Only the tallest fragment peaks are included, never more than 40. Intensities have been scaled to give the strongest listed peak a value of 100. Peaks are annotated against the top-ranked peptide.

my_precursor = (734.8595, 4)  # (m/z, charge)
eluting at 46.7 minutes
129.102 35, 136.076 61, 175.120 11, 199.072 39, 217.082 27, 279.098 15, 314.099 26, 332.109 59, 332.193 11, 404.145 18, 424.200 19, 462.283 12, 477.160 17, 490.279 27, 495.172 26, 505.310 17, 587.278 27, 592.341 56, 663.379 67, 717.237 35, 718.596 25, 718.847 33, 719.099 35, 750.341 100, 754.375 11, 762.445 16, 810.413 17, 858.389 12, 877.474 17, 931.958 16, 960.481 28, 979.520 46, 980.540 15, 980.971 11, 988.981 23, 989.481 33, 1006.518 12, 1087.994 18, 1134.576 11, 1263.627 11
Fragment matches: 505.310 is y4, 592.341 is y5 +S, 663.379 is y6 +A, 332.193 is y6++, 762.445 is y7 +V, 877.474 is y8 +D, 1006.518 is y9 +E, 1134.576 is y10 +Q, 1263.627 is y11 +E, 810.413 is y14++ +LDK, 931.958 is y16++ +NE, 988.981 is y17++ +N, 587.278 is b6, 750.341 is b7 +Y, 424.200 is b8++ +P, 960.481 is b9 +L, 1087.994 is b19++, 129.102 is y1-H2O, 279.098 is int(DY), 136.076 is Imm-Y, 989.481 is y17++ 13C
Top candidate: KTGQGDYPLNNELDKEQEDVASTTRK
ID confidence: almost certain, 99%
Elemental formula: C122H198N36O48; Monoisotopic mass: 2935.4159 Da; Mass error: -2.4 ppm; Explained intensity: 56%; Backbone bonds with an ion: 14 of 25; Protein match: E3 UFM1-protein ligase 1 (UFL1, O94874); Taxon: Homo sapiens; Observed mass: 2935.409 Da; Order not fixed by the main ion series: K1-D6, N11-E12, L13-K15, T23-K26

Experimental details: The sample originates from Homo sapiens. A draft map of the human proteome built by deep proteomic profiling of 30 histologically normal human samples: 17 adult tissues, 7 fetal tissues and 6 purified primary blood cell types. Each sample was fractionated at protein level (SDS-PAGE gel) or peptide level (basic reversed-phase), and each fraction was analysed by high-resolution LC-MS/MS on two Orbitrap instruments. Sample conditions: clinical group: histologically normal; time: fetal; material: gut; extract: basic reversed-phase peptide fractionation; method: basic reversed-phase fractionation, LTQ Orbitrap Elite; fraction: 23. Proteolytic enzyme: trypsin. Fragmentation | HCD.